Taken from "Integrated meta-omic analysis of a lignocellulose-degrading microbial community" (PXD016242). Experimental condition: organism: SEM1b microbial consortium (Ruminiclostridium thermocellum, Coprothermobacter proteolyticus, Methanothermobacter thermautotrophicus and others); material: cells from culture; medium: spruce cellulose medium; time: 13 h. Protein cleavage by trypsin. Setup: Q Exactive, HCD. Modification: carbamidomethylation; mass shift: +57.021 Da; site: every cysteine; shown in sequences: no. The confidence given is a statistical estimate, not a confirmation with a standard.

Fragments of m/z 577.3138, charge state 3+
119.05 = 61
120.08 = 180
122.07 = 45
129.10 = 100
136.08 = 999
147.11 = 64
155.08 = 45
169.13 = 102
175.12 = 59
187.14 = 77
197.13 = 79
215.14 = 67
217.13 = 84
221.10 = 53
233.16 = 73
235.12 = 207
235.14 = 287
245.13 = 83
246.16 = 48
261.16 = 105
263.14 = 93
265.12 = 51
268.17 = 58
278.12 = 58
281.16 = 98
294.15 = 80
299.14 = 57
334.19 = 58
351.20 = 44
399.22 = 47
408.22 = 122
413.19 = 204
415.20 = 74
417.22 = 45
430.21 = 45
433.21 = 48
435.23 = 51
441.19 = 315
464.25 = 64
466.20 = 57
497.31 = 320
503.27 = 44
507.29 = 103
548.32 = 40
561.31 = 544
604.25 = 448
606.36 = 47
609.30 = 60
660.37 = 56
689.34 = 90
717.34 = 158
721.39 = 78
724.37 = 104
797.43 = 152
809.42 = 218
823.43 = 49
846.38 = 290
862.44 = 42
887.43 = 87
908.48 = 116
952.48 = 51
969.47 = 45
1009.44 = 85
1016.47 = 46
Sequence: YVPHVTIAQDVVFNK
Match probability: 0.99
Runners-up: none found
Molecular formula: C81H124N20O22; Matched intensity: 31%; Bonds covered: 7 of 14; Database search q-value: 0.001; From protein: RNA 2',3'-cyclic phosphodiesterase (Cthe_0503, A3DCR1); Position in protein: 124-138; Precursor neutral mass: 1728.920 Da; Order not shown by the fragments: Y1-V2, P3-Q9
Peak labels:
119.05 = 61 "unassigned"
120.08 = 180 "imm. F"
122.07 = 45 "unassigned"
129.10 = 100 "y1-H2O"
136.08 = 999 "imm. Y"
147.11 = 64 "y1"
155.08 = 45 "unassigned"
169.13 = 102 "unassigned"
175.12 = 59 "unassigned"
187.14 = 77 "unassigned"
197.13 = 79 "unassigned"
215.14 = 67 "unassigned"
217.13 = 84 "unassigned"
221.10 = 53 "unassigned"
233.16 = 73 "unassigned"
235.12 = 207 "unassigned"
235.14 = 287 "a2"
245.13 = 83 "b2-H2O"
246.16 = 48 "unassigned"
261.16 = 105 "y2"
263.14 = 93 "b2"
265.12 = 51 "unassigned"
268.17 = 58 "unassigned"
278.12 = 58 "unassigned"
281.16 = 98 "unassigned"
294.15 = 80 "unassigned"
299.14 = 57 "unassigned"
334.19 = 58 "internal-VPH"
351.20 = 44 "unassigned"
399.22 = 47 "unassigned"
408.22 = 122 "y3"
413.19 = 204 "unassigned"
415.20 = 74 "unassigned"
417.22 = 45 "unassigned"
430.21 = 45 "unassigned"
433.21 = 48 "unassigned"
435.23 = 51 "internal-PHVT"
441.19 = 315 "unassigned"
464.25 = 64 "unassigned"
466.20 = 57 "unassigned"
497.31 = 320 "unassigned"
503.27 = 44 "unassigned"
507.29 = 103 "y4"
548.32 = 40 "internal-PHVTI"
561.31 = 544 "unassigned"
604.25 = 448 "unassigned"
606.36 = 47 "y5"
609.30 = 60 "unassigned"
660.37 = 56 "unassigned"
689.34 = 90 "unassigned"
717.34 = 158 "unassigned"
721.39 = 78 "y6"
724.37 = 104 "unassigned"
797.43 = 152 "unassigned"
809.42 = 218 "unassigned"
823.43 = 49 "unassigned"
846.38 = 290 "unassigned"
862.44 = 42 "unassigned"
887.43 = 87 "unassigned"
908.48 = 116 "unassigned"
952.48 = 51 "unassigned"
969.47 = 45 "unassigned"
1009.44 = 85 "unassigned"
1016.47 = 46 "unassigned"